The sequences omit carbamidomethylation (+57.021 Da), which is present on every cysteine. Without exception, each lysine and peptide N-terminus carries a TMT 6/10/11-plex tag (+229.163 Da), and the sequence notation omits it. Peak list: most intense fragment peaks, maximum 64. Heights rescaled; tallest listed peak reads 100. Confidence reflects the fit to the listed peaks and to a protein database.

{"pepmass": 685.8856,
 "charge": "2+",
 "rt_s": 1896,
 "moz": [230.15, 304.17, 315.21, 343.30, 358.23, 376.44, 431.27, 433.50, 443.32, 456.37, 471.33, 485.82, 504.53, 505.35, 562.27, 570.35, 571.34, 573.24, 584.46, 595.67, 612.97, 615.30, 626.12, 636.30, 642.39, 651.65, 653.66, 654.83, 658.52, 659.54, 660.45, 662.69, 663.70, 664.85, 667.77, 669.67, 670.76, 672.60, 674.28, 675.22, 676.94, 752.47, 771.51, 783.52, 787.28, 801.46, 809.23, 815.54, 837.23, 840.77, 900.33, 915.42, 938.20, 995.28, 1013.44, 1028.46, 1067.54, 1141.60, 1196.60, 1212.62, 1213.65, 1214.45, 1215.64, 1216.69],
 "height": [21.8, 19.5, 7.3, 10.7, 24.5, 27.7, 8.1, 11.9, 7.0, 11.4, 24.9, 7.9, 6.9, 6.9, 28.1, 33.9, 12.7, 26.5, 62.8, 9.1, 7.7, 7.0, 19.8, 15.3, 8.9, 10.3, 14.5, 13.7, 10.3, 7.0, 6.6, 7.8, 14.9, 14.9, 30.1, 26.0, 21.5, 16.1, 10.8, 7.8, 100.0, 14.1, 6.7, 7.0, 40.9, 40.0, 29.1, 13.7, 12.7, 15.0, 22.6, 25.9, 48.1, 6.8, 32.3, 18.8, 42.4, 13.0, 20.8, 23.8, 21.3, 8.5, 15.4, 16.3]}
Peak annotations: 304.17 is y2+, 358.23 is b1+, 443.32 is a2+, 471.33 is b2+, 584.46 is b3+, 676.94 is precursor-H2O++, 752.47 is b5+, 787.28 is y6+, 900.33 is y7+, 1013.44 is y8+, 1067.54 is b7+, 1196.60 is b8+
Candidates:
1. QLLPAWEER [firm, 99%]
Elemental formula: C60[13C]4H100N15[15N]O17 | Precursor error: +0.7 ppm | Matched intensity: 33% | Bond coverage: 6 of 8 | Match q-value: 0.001

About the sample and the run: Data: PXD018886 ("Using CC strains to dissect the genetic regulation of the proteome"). Organism(s): Mus musculus. Liver proteomes from male and female mice of 58 Collaborative Cross inbred strains were profiled to study genetic and sex regulation of protein abundance and map protein QTLs. Samples were multiplexed in twelve TMT11plex sets with a pooled reference channel, each fractionated before LC-MS/MS. Digestion was done with trypsin. Spectra were acquired by CID fragmentation; the instrument was Orbitrap Fusion Lumos. The fragment scans are low resolution (about ±0.5 m/z).